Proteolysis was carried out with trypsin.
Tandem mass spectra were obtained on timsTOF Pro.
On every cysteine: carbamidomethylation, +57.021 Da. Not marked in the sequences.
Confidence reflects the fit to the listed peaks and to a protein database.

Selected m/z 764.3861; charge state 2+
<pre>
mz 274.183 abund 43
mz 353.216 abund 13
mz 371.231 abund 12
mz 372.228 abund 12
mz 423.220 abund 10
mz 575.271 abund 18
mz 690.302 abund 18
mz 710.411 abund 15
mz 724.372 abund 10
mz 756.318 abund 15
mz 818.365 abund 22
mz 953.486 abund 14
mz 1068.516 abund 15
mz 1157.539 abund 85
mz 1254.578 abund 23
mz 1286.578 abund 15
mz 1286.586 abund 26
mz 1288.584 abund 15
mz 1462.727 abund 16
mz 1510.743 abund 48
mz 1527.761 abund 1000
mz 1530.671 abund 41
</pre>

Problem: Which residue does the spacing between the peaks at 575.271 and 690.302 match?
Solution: The gap comes to 115.031. The residue that fits is aspartate (D), residue mass 115.027.

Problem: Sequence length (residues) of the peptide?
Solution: It has 13 residues.

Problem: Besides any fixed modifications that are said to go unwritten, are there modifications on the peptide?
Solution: No.

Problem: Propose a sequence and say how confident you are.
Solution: KIEPELQDDADVR, probability 0.99

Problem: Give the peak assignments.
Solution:
  1527.761 p
  1157.539 y10
  274.183 y2
  1286.586 y11
  1254.578 b11
  818.365 y7
  690.302 y6
  575.271 y5
  1068.516 b9
  710.411 b6
  953.486 b8
  353.216 b3-H2O
  371.231 b3

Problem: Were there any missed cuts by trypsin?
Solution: 1 skipped, after K1.